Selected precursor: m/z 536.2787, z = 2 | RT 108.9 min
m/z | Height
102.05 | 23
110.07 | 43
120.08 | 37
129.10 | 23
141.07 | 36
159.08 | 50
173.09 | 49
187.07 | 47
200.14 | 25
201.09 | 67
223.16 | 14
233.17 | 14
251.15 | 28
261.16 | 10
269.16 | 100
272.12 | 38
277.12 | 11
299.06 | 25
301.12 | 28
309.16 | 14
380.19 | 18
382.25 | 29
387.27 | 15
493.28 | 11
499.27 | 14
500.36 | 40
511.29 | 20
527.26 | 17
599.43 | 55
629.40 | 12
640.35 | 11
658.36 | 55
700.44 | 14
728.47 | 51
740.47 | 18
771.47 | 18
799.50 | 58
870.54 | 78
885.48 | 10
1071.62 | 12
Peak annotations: 269.16 [y2 +HI]; 382.25 [y3 +L]; 511.29 [y4 +E]; 658.36 [y5 +F]; 885.48 [y7 +NL]; 187.07 [b2 +GE]; 301.12 [b3 +N]; 251.15 [y2-H2O]; 493.28 [y4-H2O]; 640.35 [y5-H2O]; 159.08 [a2]; 380.19 [ELH internal]; 527.26 [FELH internal]; 102.05 [imm. E]; 110.07 [imm. H]; 120.08 [imm. F]
First choice: GENLFELHI
Assignment confidence: low, 50%
Other contenders: GENLFEIHI (low, 50%)
These differ only by I and L, which have the same mass.

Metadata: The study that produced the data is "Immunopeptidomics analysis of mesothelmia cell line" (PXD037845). The biological material was derived from Homo sapiens. Digestion: none; peptides measured without protease treatment. MS used: Orbitrap Fusion.